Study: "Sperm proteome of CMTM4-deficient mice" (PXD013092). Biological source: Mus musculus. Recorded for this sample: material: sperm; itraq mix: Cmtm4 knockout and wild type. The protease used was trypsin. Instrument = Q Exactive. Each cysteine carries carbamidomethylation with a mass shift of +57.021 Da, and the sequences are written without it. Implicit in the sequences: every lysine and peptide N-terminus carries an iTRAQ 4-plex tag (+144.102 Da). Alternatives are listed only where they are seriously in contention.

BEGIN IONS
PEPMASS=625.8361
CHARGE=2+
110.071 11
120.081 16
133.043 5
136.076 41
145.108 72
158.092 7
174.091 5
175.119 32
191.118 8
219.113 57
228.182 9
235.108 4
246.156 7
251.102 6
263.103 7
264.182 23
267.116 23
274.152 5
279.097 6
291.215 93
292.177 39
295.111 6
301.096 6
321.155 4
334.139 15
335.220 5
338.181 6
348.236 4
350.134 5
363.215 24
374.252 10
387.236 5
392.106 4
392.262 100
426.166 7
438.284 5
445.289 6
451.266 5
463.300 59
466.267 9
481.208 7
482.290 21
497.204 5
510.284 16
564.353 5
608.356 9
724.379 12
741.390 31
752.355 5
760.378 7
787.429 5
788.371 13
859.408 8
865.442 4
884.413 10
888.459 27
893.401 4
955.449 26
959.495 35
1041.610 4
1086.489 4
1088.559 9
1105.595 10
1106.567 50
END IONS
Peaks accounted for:
291.215	y1+ +K
392.262	y2+ +T
463.300	y3+ +A
741.390	y5+ +DY
888.459	y6+ +F
959.495	y7+ +A
292.177	b1+ +F
363.215	b2+ +A
510.284	b3+ +F
788.371	b5+ +DY
859.408	b6+ +A
374.252	y2-H2O+
445.289	y3-H2O+
608.356	y4-H2O+
264.182	a1+
335.220	a2+
482.290	a3+
760.378	a5+
191.118	AF-CO internal
219.113	AF internal
235.108	YA internal
251.102	DY-CO internal
263.103	FD internal
279.097	DY internal
334.139	AFD internal
350.134	DYA internal
426.166	FDY internal
497.204	AFDY internal
120.081	imm(F)
136.076	imm(Y)
145.108	intact tag
Best hit: FAFDYATK
Reliability: 99%
Formula: C55[13C]6H87N11[15N]2O15
Calculated monoisotopic mass: 1249.6587 Da
Intensity explained: 71%
Bonds covered: 6 of 7
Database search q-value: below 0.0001
From protein: Isocitrate dehydrogenase [NAD] subunit, mitochondrial (Idh3b, Q91VA7)
Residues: 199-206
Order not fixed by the main ion series: D4-Y5